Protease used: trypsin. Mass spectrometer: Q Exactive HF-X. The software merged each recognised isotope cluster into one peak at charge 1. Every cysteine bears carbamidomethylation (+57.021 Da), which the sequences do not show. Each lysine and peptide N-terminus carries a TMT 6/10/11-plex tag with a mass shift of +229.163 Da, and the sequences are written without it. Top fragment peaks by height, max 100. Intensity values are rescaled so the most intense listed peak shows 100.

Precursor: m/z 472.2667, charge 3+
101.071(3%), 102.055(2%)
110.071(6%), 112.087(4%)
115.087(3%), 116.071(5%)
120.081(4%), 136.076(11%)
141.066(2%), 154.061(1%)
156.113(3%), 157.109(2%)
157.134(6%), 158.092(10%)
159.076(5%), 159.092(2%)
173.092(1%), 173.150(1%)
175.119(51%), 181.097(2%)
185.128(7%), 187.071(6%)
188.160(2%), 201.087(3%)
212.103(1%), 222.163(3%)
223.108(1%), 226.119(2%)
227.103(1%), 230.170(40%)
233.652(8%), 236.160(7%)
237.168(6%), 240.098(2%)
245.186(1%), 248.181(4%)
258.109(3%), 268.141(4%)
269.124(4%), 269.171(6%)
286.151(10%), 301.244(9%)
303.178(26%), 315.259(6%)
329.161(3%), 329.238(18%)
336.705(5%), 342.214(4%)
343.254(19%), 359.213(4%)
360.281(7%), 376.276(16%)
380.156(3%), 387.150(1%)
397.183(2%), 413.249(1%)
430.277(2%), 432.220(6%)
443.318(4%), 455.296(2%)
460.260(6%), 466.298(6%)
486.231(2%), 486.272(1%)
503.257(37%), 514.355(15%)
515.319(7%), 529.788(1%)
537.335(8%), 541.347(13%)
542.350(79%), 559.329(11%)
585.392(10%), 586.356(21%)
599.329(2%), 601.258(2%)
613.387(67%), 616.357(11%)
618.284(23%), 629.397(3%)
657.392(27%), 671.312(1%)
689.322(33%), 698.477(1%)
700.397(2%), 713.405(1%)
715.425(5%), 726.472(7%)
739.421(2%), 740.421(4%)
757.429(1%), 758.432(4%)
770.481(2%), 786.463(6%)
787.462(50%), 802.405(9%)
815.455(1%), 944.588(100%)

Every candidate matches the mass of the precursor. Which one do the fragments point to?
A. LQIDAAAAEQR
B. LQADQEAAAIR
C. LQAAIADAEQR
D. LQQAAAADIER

Pick C, LQAAIADAEQR. Matched fragment ions of the b and y series: 5 for A, 4 for B, 11 for C and 2 for D.

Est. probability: 99%
Identified fragments:
- b3, 542.350
- b4, 613.387
- y1, 175.119
- intact tag, 230.170
- y4, 503.257
- y6, 689.322
- y2, 303.178
- y5, 618.284
- b1, 343.254
- a3, 514.355
- y1-NH3, 158.092
- y2-NH3, 286.151
- a4, 585.392
- y7, 802.405
- int(AI), 185.128
- b5, 726.472
- int(AD), 187.071
- int(AI-CO), 157.134
- y3, 432.220
- a1, 315.259
- int(AD-CO), 159.076
- immonium R-NH3, 112.087
- a2, 443.318
- int(EQ), 258.109
- int(AE), 201.087
- immonium Q, 101.071
- y1-H2O, 157.109
- immonium E, 102.055
- int(EQ-H2O), 240.098
- y5-NH3, 601.258
- y4-NH3, 486.231
- a5, 698.477
- int(ADAE), 387.150
- y6-H2O, 671.312
- int(AE-CO), 173.092